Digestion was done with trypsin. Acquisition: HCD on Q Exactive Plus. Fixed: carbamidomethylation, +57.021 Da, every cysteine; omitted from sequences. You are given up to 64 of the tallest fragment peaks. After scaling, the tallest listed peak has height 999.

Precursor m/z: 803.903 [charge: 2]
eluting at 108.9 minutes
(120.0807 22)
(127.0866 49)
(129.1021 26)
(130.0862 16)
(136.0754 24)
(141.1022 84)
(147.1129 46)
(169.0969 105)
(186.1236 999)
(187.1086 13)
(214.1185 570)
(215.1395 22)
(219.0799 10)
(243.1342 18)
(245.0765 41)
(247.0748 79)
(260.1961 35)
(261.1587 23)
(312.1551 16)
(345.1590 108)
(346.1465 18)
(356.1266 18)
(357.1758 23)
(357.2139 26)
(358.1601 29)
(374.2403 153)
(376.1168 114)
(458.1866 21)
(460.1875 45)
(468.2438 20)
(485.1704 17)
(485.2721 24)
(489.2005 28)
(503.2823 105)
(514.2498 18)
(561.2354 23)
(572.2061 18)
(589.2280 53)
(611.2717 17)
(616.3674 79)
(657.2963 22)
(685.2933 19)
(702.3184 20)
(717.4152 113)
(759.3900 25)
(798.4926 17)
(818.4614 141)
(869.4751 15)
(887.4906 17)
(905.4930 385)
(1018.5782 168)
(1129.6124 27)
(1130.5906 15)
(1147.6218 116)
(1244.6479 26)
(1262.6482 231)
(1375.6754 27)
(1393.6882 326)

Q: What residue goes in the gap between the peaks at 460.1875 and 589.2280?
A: The peaks are 129.0405 apart, matching glutamate (E) with residue mass 129.0426.

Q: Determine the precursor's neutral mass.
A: 1605.791 Da, from (m/z − 1.00728) × 2.

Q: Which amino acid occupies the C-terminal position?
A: Lysine, i.e. K.

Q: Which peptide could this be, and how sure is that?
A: {"NVMDELSTTLENLK": "secure"}

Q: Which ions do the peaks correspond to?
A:
147.1129	y(1)
260.1961	y(2)
374.2403	y(3)
503.2823	y(4)
616.3674	y(5)
717.4152	y(6)
818.4614	y(7)
905.4930	y(8)
1018.5782	y(9)
1147.6218	y(10)
1262.6482	y(11)
1393.6882	y(12)
214.1185	b(2)
345.1590	b(3)
460.1875	b(4)
589.2280	b(5)
702.3184	b(6)
129.1021	y(1)-H2O
130.0862	y(1)-NH3
357.2139	y(3)-NH3
485.2721	y(4)-H2O
887.4906	y(8)-H2O
1129.6124	y(10)-H2O
1130.5906	y(10)-NH3
1244.6479	y(11)-H2O
1375.6754	y(12)-H2O
572.2061	b(5)-NH3
685.2933	b(6)-NH3
186.1236	a(2)
561.2354	a(5)
215.1395	int(TL)
219.0799	int(MD-CO)
243.1342	int(EL)
245.0765	int(DE)
247.0748	int(MD)
357.1758	int(LEN)
358.1601	int(DEL)
376.1168	int(MDE)
489.2005	int(MDEL)

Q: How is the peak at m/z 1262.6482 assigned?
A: Ion y(11) is the peak at m/z 1262.6482: the last 11 residues (DELSTTLENLK), charge 1+.

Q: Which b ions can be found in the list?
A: b2, b3, b4, b5 and b6.

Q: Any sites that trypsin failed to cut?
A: Count: 0.